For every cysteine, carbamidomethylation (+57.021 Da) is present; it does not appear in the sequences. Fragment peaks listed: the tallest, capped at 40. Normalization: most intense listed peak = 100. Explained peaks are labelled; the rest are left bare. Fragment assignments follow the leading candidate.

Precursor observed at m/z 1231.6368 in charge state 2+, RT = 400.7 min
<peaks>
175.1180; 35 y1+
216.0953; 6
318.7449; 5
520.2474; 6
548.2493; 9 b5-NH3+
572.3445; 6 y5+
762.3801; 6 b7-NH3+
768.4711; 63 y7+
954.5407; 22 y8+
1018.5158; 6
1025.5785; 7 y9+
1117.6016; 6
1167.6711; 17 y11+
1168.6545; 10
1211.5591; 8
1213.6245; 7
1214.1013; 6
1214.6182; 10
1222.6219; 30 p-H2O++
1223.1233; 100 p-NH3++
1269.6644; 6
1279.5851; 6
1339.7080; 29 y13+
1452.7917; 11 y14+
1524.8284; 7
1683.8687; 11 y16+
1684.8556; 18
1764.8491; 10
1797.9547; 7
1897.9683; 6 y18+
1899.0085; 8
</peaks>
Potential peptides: {"QIEGHTICALGDAAAWPVQGLVR": 0.90}
Calculated mass: 2461.2536 Da | Error: +2.2 ppm | Intensity explained: 73% | Bond coverage: 10 of 22 | From protein: NADH dehydrogenase [ubiquinone] flavoprotein 1, mitochondrial (TRIADDRAFT_28664, B3S4B4) | Residues whose order the peaks leave open: Q1-H5, T6-I7, C8-A9, G11-D12, P17-V18, Q19-V22

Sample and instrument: Biological source: Trichoplax sp. H2. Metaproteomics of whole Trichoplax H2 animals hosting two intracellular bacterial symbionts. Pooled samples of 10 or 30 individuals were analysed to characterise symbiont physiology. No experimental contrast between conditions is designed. Conditions of this sample: material: whole animals. Enzyme: trypsin. Instrument and fragmentation method: Q Exactive, HCD.